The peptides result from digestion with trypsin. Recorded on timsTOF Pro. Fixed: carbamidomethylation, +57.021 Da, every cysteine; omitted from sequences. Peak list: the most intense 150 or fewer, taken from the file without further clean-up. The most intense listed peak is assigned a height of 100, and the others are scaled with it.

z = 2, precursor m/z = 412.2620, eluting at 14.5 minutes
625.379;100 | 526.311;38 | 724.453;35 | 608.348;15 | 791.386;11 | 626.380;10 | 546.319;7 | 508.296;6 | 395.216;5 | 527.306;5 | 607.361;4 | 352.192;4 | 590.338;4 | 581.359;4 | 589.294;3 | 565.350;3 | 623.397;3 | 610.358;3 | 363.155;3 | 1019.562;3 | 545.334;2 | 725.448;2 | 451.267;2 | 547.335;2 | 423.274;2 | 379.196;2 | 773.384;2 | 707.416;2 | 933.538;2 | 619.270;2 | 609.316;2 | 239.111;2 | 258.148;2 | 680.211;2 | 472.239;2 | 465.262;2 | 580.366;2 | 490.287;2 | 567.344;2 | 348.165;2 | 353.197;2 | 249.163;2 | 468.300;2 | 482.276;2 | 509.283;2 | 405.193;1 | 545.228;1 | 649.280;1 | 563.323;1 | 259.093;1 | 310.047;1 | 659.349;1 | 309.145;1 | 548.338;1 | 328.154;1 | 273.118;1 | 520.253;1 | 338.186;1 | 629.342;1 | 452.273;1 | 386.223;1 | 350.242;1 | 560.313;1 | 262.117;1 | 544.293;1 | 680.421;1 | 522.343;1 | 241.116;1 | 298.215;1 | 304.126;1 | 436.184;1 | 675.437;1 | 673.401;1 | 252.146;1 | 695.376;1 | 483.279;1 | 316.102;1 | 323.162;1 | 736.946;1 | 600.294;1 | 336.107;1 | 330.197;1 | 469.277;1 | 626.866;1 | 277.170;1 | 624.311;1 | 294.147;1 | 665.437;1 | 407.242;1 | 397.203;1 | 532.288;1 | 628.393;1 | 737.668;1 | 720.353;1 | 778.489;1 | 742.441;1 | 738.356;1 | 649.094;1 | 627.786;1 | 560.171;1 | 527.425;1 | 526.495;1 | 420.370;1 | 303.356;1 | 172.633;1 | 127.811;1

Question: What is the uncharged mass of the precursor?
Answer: 822.509 Da, where the mass equals 2 times (m/z − 1.00728).

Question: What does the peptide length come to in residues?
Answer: Number of residues: 7.

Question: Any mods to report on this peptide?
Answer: Nope.

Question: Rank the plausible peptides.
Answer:
1. VVVLTHR, 90%

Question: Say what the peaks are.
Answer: [(526.311, "y4"), (625.379, "y5"), (724.453, "y6"), (298.215, "b3"), (395.216, "y3-H2O"), (508.296, "y4-H2O"), (509.283, "y4-NH3"), (607.361, "y5-H2O"), (608.348, "y5-NH3"), (707.416, "y6-NH3"), (451.267, "int(VLTH)"), (452.273, "int(VLTH)+i"), (626.380, "y5+i")]

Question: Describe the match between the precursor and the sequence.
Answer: From the calculated m/z, 412.2611, an error of +2.3 ppm follows.

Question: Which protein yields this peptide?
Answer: Superfamily II DNA or RNA helicase (SAMN05444388_110136, A0A1M6TNR7), residues 69 to 75 (other genes whose proteins hold it: 1).

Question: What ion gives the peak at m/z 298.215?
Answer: m/z 298.215 represents b3, namely the first 3 residues (VVV), charge 1+.

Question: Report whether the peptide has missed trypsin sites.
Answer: No, none.